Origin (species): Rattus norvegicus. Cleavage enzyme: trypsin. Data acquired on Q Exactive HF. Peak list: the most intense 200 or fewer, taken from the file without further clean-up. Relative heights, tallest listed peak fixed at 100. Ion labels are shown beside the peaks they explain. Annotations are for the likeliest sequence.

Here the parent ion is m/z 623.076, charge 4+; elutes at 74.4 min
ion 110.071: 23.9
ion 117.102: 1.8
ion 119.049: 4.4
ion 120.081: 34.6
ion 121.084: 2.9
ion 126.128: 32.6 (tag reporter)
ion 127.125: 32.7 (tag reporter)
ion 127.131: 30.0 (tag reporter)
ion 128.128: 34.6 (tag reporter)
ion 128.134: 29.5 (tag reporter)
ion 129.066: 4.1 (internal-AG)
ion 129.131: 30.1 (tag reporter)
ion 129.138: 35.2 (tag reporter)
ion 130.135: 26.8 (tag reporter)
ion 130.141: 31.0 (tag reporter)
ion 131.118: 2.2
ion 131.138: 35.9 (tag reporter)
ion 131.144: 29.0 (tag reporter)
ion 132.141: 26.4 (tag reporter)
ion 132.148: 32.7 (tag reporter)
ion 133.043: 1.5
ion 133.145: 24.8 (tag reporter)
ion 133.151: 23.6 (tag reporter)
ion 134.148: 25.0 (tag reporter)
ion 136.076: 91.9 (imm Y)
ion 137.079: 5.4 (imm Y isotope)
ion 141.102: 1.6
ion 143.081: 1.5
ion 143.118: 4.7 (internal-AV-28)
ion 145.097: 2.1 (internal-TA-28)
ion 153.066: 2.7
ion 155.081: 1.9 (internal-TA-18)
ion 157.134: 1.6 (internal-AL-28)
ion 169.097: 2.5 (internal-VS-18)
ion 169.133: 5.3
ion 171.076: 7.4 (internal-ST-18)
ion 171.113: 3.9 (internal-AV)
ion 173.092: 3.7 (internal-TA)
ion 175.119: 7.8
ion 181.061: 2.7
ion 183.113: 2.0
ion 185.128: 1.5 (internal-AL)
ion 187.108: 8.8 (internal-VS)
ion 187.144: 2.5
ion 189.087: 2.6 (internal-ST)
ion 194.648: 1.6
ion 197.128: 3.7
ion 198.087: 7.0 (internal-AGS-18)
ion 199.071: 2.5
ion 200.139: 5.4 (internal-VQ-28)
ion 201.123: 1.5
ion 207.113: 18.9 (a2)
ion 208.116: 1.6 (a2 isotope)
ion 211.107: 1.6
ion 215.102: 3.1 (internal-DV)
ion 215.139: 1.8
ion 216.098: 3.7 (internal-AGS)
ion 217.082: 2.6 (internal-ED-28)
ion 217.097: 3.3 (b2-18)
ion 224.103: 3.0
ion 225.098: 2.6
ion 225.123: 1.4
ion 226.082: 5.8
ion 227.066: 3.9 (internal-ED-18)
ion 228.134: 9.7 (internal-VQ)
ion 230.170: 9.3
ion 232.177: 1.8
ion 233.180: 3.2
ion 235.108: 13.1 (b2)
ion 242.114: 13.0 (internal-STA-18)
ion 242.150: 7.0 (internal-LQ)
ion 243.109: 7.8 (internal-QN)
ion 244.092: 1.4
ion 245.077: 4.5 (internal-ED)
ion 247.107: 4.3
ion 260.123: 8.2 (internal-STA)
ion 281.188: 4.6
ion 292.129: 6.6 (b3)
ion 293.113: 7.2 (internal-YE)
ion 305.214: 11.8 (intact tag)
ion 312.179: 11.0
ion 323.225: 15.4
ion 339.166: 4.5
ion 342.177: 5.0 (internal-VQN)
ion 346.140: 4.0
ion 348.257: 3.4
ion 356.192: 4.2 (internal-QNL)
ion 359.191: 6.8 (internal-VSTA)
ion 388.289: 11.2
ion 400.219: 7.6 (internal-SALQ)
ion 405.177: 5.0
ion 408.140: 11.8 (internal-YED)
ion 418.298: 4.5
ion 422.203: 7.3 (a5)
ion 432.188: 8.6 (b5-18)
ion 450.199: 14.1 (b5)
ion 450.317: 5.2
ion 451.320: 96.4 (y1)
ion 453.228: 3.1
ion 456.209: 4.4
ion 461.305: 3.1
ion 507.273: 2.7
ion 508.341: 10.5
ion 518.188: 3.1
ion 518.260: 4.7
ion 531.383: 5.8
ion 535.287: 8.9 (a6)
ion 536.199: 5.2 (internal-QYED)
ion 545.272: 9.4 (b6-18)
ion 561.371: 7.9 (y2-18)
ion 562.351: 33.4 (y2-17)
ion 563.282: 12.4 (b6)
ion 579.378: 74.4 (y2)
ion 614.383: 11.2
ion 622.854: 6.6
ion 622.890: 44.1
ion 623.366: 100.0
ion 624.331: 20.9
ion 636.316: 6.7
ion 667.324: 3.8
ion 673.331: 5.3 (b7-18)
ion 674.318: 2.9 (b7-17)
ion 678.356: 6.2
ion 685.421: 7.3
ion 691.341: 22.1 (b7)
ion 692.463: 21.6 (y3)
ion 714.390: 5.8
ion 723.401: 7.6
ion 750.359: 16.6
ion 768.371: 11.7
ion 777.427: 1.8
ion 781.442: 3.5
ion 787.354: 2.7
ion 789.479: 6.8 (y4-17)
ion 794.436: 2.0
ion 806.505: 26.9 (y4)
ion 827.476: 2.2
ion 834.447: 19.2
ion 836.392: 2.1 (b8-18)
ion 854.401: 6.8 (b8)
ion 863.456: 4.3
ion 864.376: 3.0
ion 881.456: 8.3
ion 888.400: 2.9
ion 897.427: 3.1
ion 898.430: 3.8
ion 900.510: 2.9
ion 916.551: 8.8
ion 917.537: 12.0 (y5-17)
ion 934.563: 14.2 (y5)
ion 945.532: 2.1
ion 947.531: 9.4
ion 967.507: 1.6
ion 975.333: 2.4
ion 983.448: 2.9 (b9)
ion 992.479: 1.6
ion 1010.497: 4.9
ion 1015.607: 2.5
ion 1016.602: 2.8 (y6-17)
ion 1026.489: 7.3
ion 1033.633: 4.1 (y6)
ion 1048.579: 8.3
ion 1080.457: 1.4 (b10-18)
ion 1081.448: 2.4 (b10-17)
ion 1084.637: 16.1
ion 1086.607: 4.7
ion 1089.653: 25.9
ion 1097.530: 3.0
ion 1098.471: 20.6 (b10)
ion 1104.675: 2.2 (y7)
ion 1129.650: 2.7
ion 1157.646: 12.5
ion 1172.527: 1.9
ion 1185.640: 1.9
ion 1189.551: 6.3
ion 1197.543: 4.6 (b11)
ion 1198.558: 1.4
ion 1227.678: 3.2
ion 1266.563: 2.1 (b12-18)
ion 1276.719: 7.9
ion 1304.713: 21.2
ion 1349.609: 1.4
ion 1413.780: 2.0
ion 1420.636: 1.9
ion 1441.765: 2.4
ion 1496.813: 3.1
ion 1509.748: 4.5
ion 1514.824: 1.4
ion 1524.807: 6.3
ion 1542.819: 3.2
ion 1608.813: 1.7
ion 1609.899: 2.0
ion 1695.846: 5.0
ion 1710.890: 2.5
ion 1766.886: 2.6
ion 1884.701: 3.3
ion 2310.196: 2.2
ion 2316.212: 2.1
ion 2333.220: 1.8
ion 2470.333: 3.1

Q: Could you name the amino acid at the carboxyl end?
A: Lysine (K).

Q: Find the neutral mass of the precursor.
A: 2488.275 Da; that is (m/z − 1.00728) times 4.

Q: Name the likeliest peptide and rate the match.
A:
1) YAGSALQYEDVSTAVQNLQK(+304.21): 99%

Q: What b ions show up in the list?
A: b2, b3, b5, b6, b7, b8, b9, b10 and b11.

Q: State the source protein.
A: Vacuolar protein sorting-associated protein VTA1 homolog (Vta1, A6JP73), residues 280 to 299.

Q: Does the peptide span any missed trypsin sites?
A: No missed cleavages.

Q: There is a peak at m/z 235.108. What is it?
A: Identity of m/z 235.108: b2 - the first 2 residues (YA), charge 1+.